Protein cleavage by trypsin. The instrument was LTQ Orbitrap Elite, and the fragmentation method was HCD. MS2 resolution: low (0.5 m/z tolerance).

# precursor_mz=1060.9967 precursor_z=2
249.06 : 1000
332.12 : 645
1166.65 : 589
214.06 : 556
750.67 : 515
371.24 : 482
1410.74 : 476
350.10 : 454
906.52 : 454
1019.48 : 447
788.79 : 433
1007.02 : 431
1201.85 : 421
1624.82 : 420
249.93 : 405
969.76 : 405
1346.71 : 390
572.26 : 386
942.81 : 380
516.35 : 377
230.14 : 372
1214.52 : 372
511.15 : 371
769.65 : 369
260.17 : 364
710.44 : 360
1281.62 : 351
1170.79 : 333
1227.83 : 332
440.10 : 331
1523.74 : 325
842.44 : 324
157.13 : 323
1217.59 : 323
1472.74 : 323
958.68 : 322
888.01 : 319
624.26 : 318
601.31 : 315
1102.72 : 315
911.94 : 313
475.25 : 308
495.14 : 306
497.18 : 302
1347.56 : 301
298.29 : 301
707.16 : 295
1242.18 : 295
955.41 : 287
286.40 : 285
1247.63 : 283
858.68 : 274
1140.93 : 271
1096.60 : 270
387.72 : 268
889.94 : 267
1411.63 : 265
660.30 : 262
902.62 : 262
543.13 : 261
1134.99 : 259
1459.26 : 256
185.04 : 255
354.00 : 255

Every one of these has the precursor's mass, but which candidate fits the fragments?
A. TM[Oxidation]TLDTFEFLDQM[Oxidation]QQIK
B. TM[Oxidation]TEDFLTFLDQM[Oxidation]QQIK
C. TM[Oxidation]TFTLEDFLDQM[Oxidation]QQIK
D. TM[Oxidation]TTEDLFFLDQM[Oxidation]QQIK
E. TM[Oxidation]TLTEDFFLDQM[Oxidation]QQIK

It is C, TM[Oxidation]TFTLEDFLDQM[Oxidation]QQIK.

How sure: 99%
Peak labels: 249.06 [b2] | 260.17 [y2] | 332.12 [b3-18] | 350.10 [b3] | 497.18 [b4] | 516.35 [y4] | 906.52 [y7] | 955.41 [b8] | 1019.48 [y8] | 1166.65 [y9] | 1281.62 [y10] | 1410.74 [y11] | 1411.63 [y11 M+1] | 1523.74 [y12] | 1624.82 [y13]